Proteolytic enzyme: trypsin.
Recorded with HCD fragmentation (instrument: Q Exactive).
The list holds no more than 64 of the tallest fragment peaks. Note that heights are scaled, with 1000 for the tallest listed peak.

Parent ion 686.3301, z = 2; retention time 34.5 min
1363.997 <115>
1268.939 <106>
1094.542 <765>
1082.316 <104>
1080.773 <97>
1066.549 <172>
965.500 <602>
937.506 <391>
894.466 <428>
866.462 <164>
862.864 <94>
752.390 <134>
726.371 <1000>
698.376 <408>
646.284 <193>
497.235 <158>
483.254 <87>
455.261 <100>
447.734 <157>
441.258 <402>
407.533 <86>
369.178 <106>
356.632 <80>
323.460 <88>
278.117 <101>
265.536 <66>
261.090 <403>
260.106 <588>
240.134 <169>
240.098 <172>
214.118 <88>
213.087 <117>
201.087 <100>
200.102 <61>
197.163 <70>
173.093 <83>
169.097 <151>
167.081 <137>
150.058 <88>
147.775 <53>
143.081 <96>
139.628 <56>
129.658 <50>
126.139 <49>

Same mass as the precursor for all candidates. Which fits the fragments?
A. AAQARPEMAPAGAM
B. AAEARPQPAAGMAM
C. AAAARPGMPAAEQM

Option C, AAAARPGMPAAEQM. b and y ions matched in the spectrum: 4 for A, 2 for B and 12 for C.

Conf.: 99%
Peaks accounted for: b2 (143.081), y1 (150.058), PA internal (169.097), AE-CO internal (173.093), AE internal (201.087), b3 (214.118), PAA internal (240.134), y2-H2O (260.106), y2-NH3 (261.090), y2 (278.117), PAAE internal (369.178), b5 (441.258), b10++ (447.734), b11++ (483.254), PAAEQ internal (497.235), y6 (646.284), a8 (698.376), b8 (726.371), a10 (866.462), b10 (894.466), a11 (937.506), b11 (965.500), a12 (1066.549), b12 (1094.542)